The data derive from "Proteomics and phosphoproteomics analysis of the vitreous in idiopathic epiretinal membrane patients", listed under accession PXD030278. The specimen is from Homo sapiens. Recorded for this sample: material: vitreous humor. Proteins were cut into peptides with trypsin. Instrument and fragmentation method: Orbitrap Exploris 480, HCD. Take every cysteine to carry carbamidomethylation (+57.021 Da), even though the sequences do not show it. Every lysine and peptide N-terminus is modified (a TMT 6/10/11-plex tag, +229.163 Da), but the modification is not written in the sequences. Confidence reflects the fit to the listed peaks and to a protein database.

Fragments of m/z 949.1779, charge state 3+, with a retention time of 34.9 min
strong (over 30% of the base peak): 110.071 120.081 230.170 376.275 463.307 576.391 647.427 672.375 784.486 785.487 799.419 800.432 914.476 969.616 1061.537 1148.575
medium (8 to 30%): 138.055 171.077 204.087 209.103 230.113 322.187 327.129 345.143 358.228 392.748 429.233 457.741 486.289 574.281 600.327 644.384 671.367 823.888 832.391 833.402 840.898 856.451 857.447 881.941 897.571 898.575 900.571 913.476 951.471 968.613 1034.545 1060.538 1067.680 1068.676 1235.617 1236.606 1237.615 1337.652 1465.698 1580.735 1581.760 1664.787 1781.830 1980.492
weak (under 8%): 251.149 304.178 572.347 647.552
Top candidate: QQNAQGGFSSTQDTVVALHALSK
Estimated confidence: 99%
Mods: only the fixed ones
Formula: C117[13C]8H203N33[15N]2O40
Calculated monoisotopic mass: 2844.5136 Da
Precursor mass error: -0.6 ppm
Protein: Alpha-2-macroglobulin (A2M, P01023)
Residues: 1241-1263
Measured neutral mass: 2844.512 Da
Peak labels: {"110.071": "Imm-H", "120.081": "Imm-F", "209.103": "int HA", "230.113": "int TQ", "230.170": "whole tag", "251.149": "int LH", "322.187": "int ALH", "327.129": "int TQD-H2O", "345.143": "int TQD", "358.228": "b1", "376.275": "y1", "392.748": "y5²⁺", "463.307": "y2", "486.289": "b2", "576.391": "y3", "600.327": "b3", "647.427": "y4", "671.367": "b4", "784.486": "y5", "799.419": "b5", "856.451": "b6", "897.571": "y6", "913.476": "b7", "968.613": "y7", "1060.538": "b8", "1067.680": "y8", "1235.617": "b22²⁺"}